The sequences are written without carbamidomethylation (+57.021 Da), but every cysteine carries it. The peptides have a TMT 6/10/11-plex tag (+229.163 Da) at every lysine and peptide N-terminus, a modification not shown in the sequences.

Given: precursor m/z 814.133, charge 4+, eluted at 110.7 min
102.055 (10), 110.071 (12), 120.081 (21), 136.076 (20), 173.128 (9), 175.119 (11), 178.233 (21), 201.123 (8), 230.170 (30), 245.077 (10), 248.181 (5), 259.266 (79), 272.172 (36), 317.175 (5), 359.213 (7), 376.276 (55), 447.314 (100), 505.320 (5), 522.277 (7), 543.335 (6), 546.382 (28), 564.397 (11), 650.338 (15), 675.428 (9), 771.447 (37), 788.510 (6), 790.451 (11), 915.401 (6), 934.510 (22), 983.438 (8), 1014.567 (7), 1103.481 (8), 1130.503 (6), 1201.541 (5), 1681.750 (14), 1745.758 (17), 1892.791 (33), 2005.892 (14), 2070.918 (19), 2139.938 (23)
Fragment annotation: 102.055 (immonium E), 110.071 (immonium H), 120.081 (immonium F), 136.076 (immonium Y), 173.128 (SI-CO internal), 201.123 (SI internal), 230.170 (tag ion), 245.077 (ED internal), 359.213 (b1), 376.276 (y1), 447.314 (y2), 522.277 (b2), 546.382 (y3), 650.338 (b3), 675.428 (y4), 790.451 (y5), 983.438 (b6), 1014.567 (y7-H2O), 1130.503 (b7), 1201.541 (b8), 1681.750 (b12-CH4SO), 1745.758 (b12), 1892.791 (b13), 2005.892 (b14), 2070.918 (b15-CH4SO)
Suggested sequence: EYQM[Oxidation]EGFAMFEHM[Oxidation]IESIEDEVAK [65%] / EYQM[Oxidation]EGFAM[Oxidation]FEHMIESIEDEVAK [35%]
Taxon: Bacillus subtilis
Neutral mass: 3252.503 Da

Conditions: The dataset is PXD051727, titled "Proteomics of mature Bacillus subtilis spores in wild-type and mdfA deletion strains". Source species: Bacillus subtilis PY79. Sample details: strain: PY79; material: mature spores; extract: high pH reversed-phase peptide fraction; fraction: 2. The digesting enzyme was trypsin. MS/MS acquired on Orbitrap Fusion.